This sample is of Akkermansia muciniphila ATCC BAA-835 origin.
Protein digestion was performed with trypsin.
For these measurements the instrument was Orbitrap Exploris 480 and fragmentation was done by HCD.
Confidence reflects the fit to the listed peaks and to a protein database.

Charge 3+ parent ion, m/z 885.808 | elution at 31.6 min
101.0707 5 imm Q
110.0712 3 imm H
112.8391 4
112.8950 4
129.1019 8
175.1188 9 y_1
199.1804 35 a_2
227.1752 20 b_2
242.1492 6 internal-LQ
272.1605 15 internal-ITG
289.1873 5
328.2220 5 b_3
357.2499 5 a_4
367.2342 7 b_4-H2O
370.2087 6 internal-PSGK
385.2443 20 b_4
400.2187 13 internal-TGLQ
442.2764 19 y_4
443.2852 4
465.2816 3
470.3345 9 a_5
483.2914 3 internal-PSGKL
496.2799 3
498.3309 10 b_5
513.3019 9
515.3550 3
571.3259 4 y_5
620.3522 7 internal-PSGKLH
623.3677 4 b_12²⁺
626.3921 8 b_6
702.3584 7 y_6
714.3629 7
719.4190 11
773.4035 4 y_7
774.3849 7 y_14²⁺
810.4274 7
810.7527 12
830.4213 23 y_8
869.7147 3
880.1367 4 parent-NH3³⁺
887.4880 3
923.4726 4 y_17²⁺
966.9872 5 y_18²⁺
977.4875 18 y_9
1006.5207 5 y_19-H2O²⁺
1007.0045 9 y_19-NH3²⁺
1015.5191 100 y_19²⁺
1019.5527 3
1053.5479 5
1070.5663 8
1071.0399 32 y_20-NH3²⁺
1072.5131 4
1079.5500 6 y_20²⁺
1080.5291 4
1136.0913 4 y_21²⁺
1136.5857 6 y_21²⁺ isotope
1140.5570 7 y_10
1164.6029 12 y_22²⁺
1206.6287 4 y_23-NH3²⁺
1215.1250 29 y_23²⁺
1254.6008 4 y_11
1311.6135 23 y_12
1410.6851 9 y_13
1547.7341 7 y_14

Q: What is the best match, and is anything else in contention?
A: IITGLQPSGKLHVGNYFGAMEPAVR 99%

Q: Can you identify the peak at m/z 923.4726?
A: It is y_17²⁺ at m/z 923.4726: the last 17 residues (GKLHVGNYFGAMEPAVR), charge 2+.